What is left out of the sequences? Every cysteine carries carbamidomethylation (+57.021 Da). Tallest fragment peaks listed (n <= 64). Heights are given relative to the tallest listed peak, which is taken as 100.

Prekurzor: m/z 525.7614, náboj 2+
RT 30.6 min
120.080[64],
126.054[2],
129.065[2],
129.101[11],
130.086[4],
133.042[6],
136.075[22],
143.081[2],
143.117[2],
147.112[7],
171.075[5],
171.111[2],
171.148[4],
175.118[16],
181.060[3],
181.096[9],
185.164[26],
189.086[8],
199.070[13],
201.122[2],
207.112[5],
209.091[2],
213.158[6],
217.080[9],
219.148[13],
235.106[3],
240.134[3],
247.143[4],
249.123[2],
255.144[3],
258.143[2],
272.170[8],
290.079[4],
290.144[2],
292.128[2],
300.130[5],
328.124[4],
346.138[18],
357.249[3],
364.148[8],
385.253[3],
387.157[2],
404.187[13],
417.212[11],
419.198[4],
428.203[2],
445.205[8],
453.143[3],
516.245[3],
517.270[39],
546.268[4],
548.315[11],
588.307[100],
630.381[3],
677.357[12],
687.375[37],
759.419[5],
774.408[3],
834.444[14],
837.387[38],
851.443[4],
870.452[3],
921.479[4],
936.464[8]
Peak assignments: 175.118 = y1 +R, 290.144 = y2 +D, 404.187 = y3 +N, 517.270 = y4 +L, 588.307 = y5 +A, 687.375 = y6 +V, 834.444 = y7 +F, 921.479 = y8 +S, 217.080 = b2 +ES, 364.148 = b3 +F, 387.157 = y3-17, 199.070 = b2-18, 346.138 = b3-18, 445.205 = b4-18, 516.245 = b5-18, 189.086 = a2, 143.117 = internal-VA-28, 171.111 = internal-VA, 207.112 = internal-SF-28, 219.148 = internal-FV-28, 235.106 = internal-SF, 247.143 = internal-FV, 120.080 = immonium F
Top hit: ESFVALNDR (prob. 0.90)
PTMs: none
Elemental formula: C45H71N13O16
Share of listed intensity explained: 60%
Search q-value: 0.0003
Order not shown by the fragments: none

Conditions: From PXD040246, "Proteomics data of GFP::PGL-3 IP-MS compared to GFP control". The sample was taken from Caenorhabditis elegans. Recorded for this sample: material: embryos; treatment: heat stress (26 °C); extract: GFP-Trap immunoprecipitation. The digestion used trypsin. Run on Orbitrap Exploris 480, fragmented with HCD.